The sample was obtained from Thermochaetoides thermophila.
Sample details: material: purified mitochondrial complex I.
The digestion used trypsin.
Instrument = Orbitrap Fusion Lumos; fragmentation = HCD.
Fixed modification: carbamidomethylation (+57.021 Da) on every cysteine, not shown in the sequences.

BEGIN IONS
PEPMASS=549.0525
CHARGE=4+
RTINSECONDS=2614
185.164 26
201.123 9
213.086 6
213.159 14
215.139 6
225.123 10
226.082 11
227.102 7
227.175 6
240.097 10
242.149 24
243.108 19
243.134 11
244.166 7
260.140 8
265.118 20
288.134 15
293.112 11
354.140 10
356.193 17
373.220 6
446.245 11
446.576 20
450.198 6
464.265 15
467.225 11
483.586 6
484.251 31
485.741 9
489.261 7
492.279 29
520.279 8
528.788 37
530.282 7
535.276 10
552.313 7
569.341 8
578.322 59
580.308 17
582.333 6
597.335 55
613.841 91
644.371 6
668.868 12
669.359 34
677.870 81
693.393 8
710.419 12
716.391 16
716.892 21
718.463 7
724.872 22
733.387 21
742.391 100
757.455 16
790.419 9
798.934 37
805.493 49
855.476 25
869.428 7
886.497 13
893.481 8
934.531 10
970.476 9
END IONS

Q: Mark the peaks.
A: 215.139 [int LE-28], 225.123 [b2-17], 227.175 [int LL], 242.149 [b2], 243.108 [int QN], 243.134 [int LE], 356.193 [b3], 464.265 [y7(2+)], 467.225 [b4-17], 484.251 [b4], 520.279 [y8-17(2+)], 528.788 [y8(2+)], 530.282 [y4], 569.341 [a5], 578.322 [y9(2+)], 580.308 [b5-17], 597.335 [b5], 613.841 [y10(2+)], 668.868 [y11-18(2+)], 669.359 [y5-17], 677.870 [y11(2+)], 693.393 [b6-17], 710.419 [b6], 733.387 [y12-18(2+)], 742.391 [y12(2+)], 790.419 [y13-17(2+)], 798.934 [y13(2+)], 855.476 [y14(2+)]

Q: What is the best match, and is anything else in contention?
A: LQNQLLEQAVELQRHFAR, 0.99

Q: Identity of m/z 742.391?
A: Ion y12(2+) is the peak at m/z 742.391: the last 12 residues (EQAVELQRHFAR), charge 2+.

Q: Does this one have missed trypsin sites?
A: 1, namely after R14.

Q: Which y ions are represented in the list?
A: y4, y7, y8, y9, y10, y11, y12, y13 and y14.

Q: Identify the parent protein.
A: MICOS complex subunit MIC60 (CTHT_0073820, G0SHY5, Chaetomium thermophilum), residues 446 to 463.